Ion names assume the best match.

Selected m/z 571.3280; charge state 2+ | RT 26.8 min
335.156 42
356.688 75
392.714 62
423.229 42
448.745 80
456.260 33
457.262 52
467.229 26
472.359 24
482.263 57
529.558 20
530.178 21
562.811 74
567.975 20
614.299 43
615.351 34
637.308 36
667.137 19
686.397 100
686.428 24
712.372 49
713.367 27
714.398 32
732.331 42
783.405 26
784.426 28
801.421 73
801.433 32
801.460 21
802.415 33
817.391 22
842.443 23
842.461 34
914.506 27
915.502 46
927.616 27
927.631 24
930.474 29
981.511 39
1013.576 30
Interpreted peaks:
  615.351 y6
  686.397 y7 +A
  801.421 y8 +D
  914.506 y9 +L
  456.260 b4
  712.372 b7 +AAN
  356.688 b7++
  783.405 b8 +A
  448.745 b9++ +L
  562.811 prec-NH3++
Assignment: ARLDAANALAR (prob. 0.99)
Elemental formula: C47H84N18O15; Calculated mass: 1140.6364 Da; Mass error: +4.5 ppm; Matched intensity: 37%; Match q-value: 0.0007; Protein's organism: Candidatus Lokiarchaeum; Residues the ladder does not order: A1-R2, A6-N7, A10-R11

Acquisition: The sample material stems from Candidatus Lokiarchaeum ossiferum. Mild formaldehyde crosslinking, detergent lysis, anti-Lokiactin or IgG magnetic-bead IP; on-bead LysC/trypsin digestion, C18 StageTips; nanoLC (Aurora C18, 60 min gradient) on timsTOF HT in DDA-PASEF mode; FragPipe label-free quantification. Experimental condition: material: formaldehyde-crosslinked cell lysate; treatment: IgG beads (control); extract: immunoprecipitation, on-bead digest. The protein sample was treated with trypsin for digestion. The instrument used was timsTOF HT.